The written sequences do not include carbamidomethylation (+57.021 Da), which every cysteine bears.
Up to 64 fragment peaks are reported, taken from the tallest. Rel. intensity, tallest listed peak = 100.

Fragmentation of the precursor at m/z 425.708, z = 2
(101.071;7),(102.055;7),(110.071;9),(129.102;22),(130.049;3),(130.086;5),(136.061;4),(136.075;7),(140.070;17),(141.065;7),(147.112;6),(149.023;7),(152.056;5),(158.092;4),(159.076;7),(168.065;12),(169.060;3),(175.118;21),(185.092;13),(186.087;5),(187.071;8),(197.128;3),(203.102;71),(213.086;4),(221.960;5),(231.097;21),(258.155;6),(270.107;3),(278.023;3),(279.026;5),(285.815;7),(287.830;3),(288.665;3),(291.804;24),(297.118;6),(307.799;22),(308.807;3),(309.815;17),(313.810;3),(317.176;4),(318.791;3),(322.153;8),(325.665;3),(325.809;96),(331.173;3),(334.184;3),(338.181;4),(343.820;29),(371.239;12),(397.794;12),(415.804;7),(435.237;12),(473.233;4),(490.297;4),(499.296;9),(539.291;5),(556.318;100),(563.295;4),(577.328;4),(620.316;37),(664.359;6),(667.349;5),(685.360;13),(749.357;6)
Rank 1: TEGQLM[+15.9949]R
Chance of being right: 99%
Lower-ranked matches: none
PTMs: oxidation on M6 | Explained intensity: 44% | Bonds covered: 6 of 6 | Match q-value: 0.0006 | Taxon: Homo sapiens | Order not shown by the fragments: none
Identified fragments: Imm-Q = 101.07 | Imm-E = 102.06 | y1-NH3 = 158.09 | y1 = 175.12 | a2 = 203.10 | b2-H2O = 213.09 | b2 = 231.10 | y2-CH4SO = 258.16 | b3-H2O = 270.11 | y2 = 322.15 | y3-CH4SO = 371.24 | y3 = 435.24 | y4-CH4SO = 499.30 | y5-CH4SO = 556.32 | y4 = 563.30 | y5 = 620.32 | y6-CH4SO = 685.36 | y6 = 749.36

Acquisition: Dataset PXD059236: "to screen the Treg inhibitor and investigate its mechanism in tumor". The material is from Homo sapiens. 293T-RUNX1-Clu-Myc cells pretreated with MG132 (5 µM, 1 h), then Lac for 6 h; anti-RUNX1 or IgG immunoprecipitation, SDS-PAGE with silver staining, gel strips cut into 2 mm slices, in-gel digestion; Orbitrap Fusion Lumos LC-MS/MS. Cleaved with trypsin. MS instrument: Orbitrap Fusion Lumos | fragmentation: HCD.